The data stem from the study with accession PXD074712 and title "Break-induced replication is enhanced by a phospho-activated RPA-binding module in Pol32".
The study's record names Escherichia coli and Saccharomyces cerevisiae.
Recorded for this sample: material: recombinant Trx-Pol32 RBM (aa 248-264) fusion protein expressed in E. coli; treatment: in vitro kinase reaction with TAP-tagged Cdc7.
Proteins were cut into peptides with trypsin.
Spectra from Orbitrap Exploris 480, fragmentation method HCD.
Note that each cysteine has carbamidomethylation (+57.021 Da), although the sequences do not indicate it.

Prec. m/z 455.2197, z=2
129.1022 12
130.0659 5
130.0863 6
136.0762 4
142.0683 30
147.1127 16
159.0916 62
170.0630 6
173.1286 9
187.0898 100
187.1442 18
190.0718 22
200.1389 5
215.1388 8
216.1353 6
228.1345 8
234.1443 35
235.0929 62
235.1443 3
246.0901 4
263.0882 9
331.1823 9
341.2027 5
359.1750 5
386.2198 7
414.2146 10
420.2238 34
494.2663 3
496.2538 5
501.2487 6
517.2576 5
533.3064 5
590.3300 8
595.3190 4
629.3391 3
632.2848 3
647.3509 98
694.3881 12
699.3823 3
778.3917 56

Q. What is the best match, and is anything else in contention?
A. MMGGLWSK
Estimated probability: 99%
Close rivals: none

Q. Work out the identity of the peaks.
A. 147.1127 [y_1]; 234.1443 [y_2]; 420.2238 [y_3]; 533.3064 [y_4]; 590.3300 [y_5]; 647.3509 [y_6]; 778.3917 [y_7]; 263.0882 [b_2]; 129.1022 [y_1-H2O]; 130.0863 [y_1-NH3]; 216.1353 [y_2-H2O]; 629.3391 [y_6-H2O]; 235.0929 [a_2]; 228.1345 [int(GGL)]; 246.0901 [int(MGG)]; 359.1750 [int(MGGL)]; 414.2146 [int(GGLW)]; 159.0916 [imm(W)]

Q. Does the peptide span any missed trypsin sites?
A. No, none.

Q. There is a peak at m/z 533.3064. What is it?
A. The ion observed at m/z 533.3064 is y_4. It represents the last 4 residues (LWSK), charge 1+.

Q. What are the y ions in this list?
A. y1, y2, y3, y4, y5, y6 and y7.